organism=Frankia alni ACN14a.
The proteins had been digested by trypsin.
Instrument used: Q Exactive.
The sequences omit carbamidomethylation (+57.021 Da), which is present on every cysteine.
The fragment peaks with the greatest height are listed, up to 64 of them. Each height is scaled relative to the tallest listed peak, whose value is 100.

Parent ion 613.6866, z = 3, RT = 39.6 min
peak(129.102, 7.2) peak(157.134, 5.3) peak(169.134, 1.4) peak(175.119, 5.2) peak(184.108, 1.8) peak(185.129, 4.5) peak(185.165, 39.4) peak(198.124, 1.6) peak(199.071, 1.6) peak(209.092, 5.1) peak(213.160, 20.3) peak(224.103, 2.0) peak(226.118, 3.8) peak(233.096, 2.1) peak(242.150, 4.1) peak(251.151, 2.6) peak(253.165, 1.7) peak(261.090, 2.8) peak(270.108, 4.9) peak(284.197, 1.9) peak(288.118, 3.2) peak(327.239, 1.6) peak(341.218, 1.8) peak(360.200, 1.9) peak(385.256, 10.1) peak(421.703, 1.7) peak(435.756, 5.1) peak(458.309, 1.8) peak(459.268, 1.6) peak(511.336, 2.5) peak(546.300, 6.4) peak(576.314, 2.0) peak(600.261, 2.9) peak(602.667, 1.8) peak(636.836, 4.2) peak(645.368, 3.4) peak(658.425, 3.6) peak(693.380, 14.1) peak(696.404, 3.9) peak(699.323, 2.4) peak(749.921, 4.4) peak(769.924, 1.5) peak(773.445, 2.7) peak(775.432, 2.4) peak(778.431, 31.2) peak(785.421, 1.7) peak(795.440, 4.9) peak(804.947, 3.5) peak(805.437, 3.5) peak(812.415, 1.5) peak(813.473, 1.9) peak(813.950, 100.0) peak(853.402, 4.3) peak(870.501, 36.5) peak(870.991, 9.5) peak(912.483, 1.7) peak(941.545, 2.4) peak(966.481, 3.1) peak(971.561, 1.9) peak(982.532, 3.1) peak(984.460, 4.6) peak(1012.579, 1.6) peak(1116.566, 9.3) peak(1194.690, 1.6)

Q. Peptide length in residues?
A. Peptide length = 18 residues.

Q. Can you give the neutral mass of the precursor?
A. Mass (neutral) 1838.038 Da, computed as (m/z − 1.00728) × 3.

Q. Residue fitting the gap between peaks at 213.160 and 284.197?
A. Measured gap 71.037 versus residue mass 71.037: a match to alanine (A).

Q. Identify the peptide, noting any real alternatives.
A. VLAGILRPTSGEVSVQGR
Est. probability: 99%
Lower-ranked matches: n/a

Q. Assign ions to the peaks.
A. 175.119 (y1) | 360.200 (y3) | 459.268 (y4) | 546.300 (y5) | 645.368 (y6) | 1116.566 (y11) | 636.836 (y12^2) | 693.380 (y13^2) | 749.921 (y14^2) | 778.431 (y15^2) | 813.950 (y16^2) | 870.501 (y17^2) | 213.160 (b2) | 284.197 (b3) | 341.218 (b4) | 1194.690 (b12) | 769.924 (y15-NH3^2) | 804.947 (y16-H2O^2) | 805.437 (y16-NH3^2) | 185.165 (a2) | 157.134 (internal LA-CO) | 185.129 (internal LA) | 242.150 (internal LAG)

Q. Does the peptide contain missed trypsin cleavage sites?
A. There are none.

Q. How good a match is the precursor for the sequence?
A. Taking 613.6864 as the calculated m/z, the error equals +0.3 ppm.